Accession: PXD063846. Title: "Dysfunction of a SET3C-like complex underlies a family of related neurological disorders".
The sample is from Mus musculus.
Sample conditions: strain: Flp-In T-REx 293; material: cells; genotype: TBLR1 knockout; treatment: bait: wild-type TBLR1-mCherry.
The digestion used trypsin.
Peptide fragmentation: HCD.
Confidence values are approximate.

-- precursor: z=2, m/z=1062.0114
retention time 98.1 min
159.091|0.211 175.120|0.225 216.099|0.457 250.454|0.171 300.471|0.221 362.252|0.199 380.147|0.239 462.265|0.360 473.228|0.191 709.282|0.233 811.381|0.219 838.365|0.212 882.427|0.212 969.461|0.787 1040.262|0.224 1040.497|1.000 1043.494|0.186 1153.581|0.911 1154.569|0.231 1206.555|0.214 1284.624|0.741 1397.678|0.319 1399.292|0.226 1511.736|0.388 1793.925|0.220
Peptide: TNNPNANLMLASASFDSTVR
Match confidence: confident
Not ruled out: nothing close
Modified residues: none | Formula: C88H143N27O32S | Theoretical neutral mass: 2122.0113 Da | Explained intensity: 67% | Cleavages seen: 10 of 19 | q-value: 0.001 | Source protein: F-box-like/WD repeat-containing protein TBL1XR1 (Tbl1xr1, Q8BHJ5) | Species: Mus musculus | Precursor neutral mass: 2122.008 Da | Termini: one end was not made by the enzyme | Stretches of unproven order: T1-N2, N3-A6, N7-L8, S14-D16, S17-V19
What each peak is: {"y(1)": 175.120, "y(4)": 462.265, "y(7)": 811.381, "y(8)": 882.427, "y(9)": 969.461, "y(10)": 1040.497, "y(11)": 1153.581, "y(12)": 1284.624, "y(14)": 1511.736, "b(2)": 216.099, "b(11)": 1154.569, "b(7)-NH3": 709.282}